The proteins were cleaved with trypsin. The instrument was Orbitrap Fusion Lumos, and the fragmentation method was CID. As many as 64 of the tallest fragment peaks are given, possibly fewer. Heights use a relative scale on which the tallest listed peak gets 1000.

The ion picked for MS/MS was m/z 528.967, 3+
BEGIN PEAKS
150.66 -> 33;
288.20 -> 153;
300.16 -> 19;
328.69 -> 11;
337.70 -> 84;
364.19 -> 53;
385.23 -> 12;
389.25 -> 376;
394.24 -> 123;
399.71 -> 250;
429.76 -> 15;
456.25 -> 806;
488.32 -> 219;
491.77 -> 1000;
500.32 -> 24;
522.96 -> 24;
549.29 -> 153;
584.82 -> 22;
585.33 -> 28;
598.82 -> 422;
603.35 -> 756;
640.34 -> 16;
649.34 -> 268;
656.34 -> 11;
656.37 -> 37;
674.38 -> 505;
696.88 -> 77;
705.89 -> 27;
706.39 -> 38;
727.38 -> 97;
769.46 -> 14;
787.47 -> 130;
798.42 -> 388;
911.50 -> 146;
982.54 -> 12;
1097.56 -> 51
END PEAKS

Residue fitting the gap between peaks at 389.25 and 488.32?
The two peaks differ by 99.07; this matches valine (V), residue mass 99.07.

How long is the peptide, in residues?
A total of 15 residues.

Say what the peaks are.
y2: 288.20
y3: 389.25
y4: 488.32
y5: 603.35
y6: 674.38
y6++: 337.70
y7: 787.47
y7++: 394.24
y8++: 429.76
b6: 656.34
b7: 727.38
b8: 798.42
b9: 911.50
b10: 982.54
b11: 1097.56
y5-H2O: 585.33
y6-H2O: 656.37
y6-H2O++: 328.69
y7-H2O: 769.46
y7-H2O++: 385.23
p-H2O+++: 522.96
internal LAD: 300.16

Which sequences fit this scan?
- IPAM[Oxidation]VQAALADVTLR - probable, 95%

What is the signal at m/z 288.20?
For m/z 288.20, the assignment is y2: the last 2 residues (LR), charge 1+.

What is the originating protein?
1-propanol dehydrogenase PduQ (pduQ, Q9XDN0, Salmonella typhimurium), residues 337 to 351; the same sequence is also encoded elsewhere (other genes: 11).

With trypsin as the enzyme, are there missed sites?
The peptide contains none.